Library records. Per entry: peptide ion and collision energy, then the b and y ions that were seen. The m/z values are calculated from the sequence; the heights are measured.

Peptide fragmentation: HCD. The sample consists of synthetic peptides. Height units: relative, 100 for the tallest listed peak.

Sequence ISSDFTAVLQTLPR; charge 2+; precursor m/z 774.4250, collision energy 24
727.45/100 "y6"
998.60/80 "y9"
826.51/76 "y7"
897.55/73 "y8"
272.17/64 "y2"
614.36/59 "y5"
486.30/29 "y4"
385.26/25 "y3"
1145.67/22 "y10"
821.40/21 "b8"
1347.73/20 "y12"
403.18/20 "b4"
201.12/20 "b2"
722.34/15 "b7"
550.25/14 "b5"
1260.69/13 "y11"
1434.76/10 "y13"
934.49/9 "b9"
1276.68/7 "b12"
651.30/7 "b6"
1062.55/6 "b10"
717.88/5 "y13 2+"
175.12/5 "y1"
1163.59/4 "b11"

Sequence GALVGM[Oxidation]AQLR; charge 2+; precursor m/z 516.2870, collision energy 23
691.36/100 "y6"
242.15/50 "b3"
790.42/33 "y7"
452.26/31 "y8 2+"
341.22/24 "b4"
395.72/24 "y7 2+"
634.33/10 "y5"
487.30/7 "y4"
288.20/4 "y2"
416.26/4 "y3"
175.12/4 "y1"
398.24/3 "b5"
903.51/3 "y8"
545.28/2 "b6"
744.37/2 "b8"
857.45/2 "b9"
616.31/2 "b7"
129.07/2 "b2"
487.78/1 "y9 2+"
346.18/1 "y6 2+"
317.67/1 "y5 2+"

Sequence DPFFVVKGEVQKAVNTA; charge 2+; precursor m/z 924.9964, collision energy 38
360.16/100 "b3"
507.22/53 "b4"
606.29/40 "b5"
213.09/37 "b2"
705.36/12 "b6"
603.35/9 "y6"
191.10/7 "y2"
1019.52/6 "b9"
1144.63/5 "y11"
1118.59/4 "b10"
1243.70/4 "y12"
1016.54/4 "y10"
305.15/4 "y3"
731.40/3 "y7"
890.48/3 "b8"
1246.65/3 "b11"
1342.77/2 "y13"
830.47/2 "y8"
833.46/2 "b7"
772.93/1 "b14 2+"
572.82/1 "y11 2+"
622.35/1 "y12 2+"
687.87/1 "b12 2+"

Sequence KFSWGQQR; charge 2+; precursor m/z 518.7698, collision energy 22
908.44/100 "y7"
761.37/95 "y6"
276.17/31 "b2"
488.26/26 "y4"
674.34/21 "y5"
454.72/9 "y7 2+"
175.12/8 "y1"
363.20/7 "b3"
549.28/6 "b4"
862.42/4 "b7"
381.19/3 "y6 2+"
303.18/2 "y2"
337.67/2 "y5 2+"
431.24/2 "y3"

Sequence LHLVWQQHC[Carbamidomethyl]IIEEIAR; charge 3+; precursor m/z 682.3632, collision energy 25
897.97/100 "y14 2+"
251.15/50 "b2"
841.43/37 "y13 2+"
791.89/30 "y12 2+"
364.23/21 "b3"
1003.52/9 "y8"
658.34/8 "b10 2+"
730.41/8 "y6"
463.30/7 "b4"
843.49/6 "y7"
570.80/6 "y9 2+"
617.33/5 "y5"
698.85/5 "y11 2+"
521.78/4 "b8 2+"
601.80/4 "b9 2+"
905.50/4 "b7"
175.12/3 "y1"
714.88/2 "b11 2+"
488.28/2 "y4"
1140.58/2 "y9"
649.38/1 "b5"
634.82/1 "y10 2+"
966.50/1 "y15 2+"
502.27/1 "y8 2+"
246.16/1 "y2"

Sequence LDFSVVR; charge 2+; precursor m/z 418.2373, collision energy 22
607.36/100 "y5"
722.38/53 "y6"
229.12/44 "b2"
460.29/33 "y4"
373.26/13 "y3"
304.18/11 "y5 2+"
274.19/6 "y2"
175.12/4 "y1"
376.19/3 "b3"
463.22/1 "b4"
562.29/1 "b5"
361.70/1 "y6 2+"

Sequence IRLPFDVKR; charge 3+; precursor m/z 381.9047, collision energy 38
383.28/100 "b3"
270.19/70 "b2"
303.21/66 "y2"
175.12/58 "y1"
517.31/45 "y4"
402.28/41 "y3"
742.42/21 "b6"
201.64/18 "y3 2+"
664.38/14 "y5"
627.40/6 "b5"
761.43/4 "y6"
192.14/3 "b3 2+"
515.81/3 "y8 2+"
381.22/2 "y6 2+"
240.67/2 "b4 2+"
259.16/1 "y4 2+"
480.33/1 "b4"
874.51/1 "y7"
135.60/1 "b2 2+"
152.11/1 "y2 2+"

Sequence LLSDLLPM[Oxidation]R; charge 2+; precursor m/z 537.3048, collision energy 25
847.43/100 "y7"
419.21/49 "y3"
227.18/42 "b2"
532.29/24 "y4"
429.23/15 "b4"
542.32/13 "b5"
760.40/12 "y6"
645.38/12 "y5"
655.40/7 "b6"
314.21/5 "b3"
960.52/5 "y8"
480.76/4 "y8 2+"
424.22/2 "y7 2+"
175.12/2 "y1"
322.15/1 "y2"
323.19/1 "y5 2+"

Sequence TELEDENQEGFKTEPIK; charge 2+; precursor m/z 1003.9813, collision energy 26
888.94/100 "y15 2+"
357.25/90 "y3"
919.52/46 "y8"
231.10/38 "b2"
832.39/33 "y14 2+"
587.34/31 "y5"
767.87/30 "y13 2+"
1048.57/26 "y9"
1290.67/26 "y11"
710.36/25 "y12 2+"
715.43/25 "y6"
344.18/21 "b3"
588.25/20 "b5"
1650.71/18 "b14"
473.22/16 "b4"
1088.44/16 "b9"
1419.71/15 "y12"
486.29/14 "y4"
147.11/14 "y1"
959.40/13 "b8"
717.29/12 "b6"
1176.63/12 "y10"
1534.74/12 "y13"
930.93/9 "b16 2+"
953.46/8 "y16 2+"
1292.53/8 "b11"
831.34/7 "b7"
862.50/6 "y7"
1521.67/6 "b13"
874.39/6 "b15 2+"
1663.78/5 "y14"
825.86/5 "b14 2+"
645.84/2 "y11 2+"
1145.46/1 "b10"
260.20/1 "y2"

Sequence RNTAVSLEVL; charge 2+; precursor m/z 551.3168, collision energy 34
871.46/100 "b8"
742.42/27 "b7"
629.34/24 "b6"
132.10/17 "y1"
542.30/15 "b5"
231.17/13 "y2"
970.53/9 "b9"
443.24/4 "b4"
315.17/3 "b6 2+"
485.77/1 "b9 2+"
436.24/1 "b8 2+"

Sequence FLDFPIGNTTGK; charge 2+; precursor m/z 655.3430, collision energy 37
376.19/100 "b3"
787.43/97 "y8"
261.16/66 "b2"
577.29/60 "y6"
406.23/21 "y4"
690.38/19 "y7"
305.18/18 "y3"
394.22/17 "y8 2+"
934.50/16 "y9"
204.13/16 "y2"
1049.53/14 "y10"
520.27/12 "y5"
147.11/4 "y1"
467.75/3 "y9 2+"
523.26/2 "b4"
1162.61/1 "y11"
620.31/1 "b5"
733.39/1 "b6"

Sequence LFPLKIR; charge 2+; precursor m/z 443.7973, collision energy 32
626.43/100 "y5"
313.72/73 "y5 2+"
416.30/24 "y3"
529.38/23 "y4"
175.12/10 "y1"
387.26/8 "y6 2+"
261.16/6 "b2"
288.20/4 "y2"
773.50/3 "y6"
265.19/1 "y4 2+"
358.21/1 "b3"

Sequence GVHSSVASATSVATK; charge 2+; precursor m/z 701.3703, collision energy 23
623.33/100 "y13 2+"
835.45/51 "y9"
294.16/40 "b3"
1108.58/38 "y12"
567.29/27 "b6"
1021.55/23 "y11"
764.41/23 "y8"
381.19/22 "b4"
638.33/20 "b7"
934.52/17 "y10"
468.22/13 "b5"
319.20/11 "y3"
677.38/9 "y7"
248.16/8 "y2"
725.36/6 "b8"
606.35/6 "y6"
796.39/5 "b9"
505.30/5 "y5"
1154.58/4 "b13"
628.32/4 "b14 2+"
1083.54/4 "b12"
897.44/3 "b10"
147.11/3 "y1"
418.27/3 "y4"
1255.63/2 "b14"
672.86/1 "y14 2+"
363.18/1 "b8 2+"
984.47/1 "b11"
1245.64/1 "y13"

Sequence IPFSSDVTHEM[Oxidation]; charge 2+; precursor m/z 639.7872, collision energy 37
921.36/100 "y8"
432.15/87 "y3"
1068.43/64 "y9"
533.20/55 "y4"
211.14/35 "b2"
834.33/30 "y7"
632.27/23 "y5"
583.25/21 "y10 2+"
747.30/15 "y6"
166.05/15 "y1"
295.10/14 "y2"
1165.48/5 "y10"
445.24/4 "b4"
647.30/3 "b6"
358.21/3 "b3"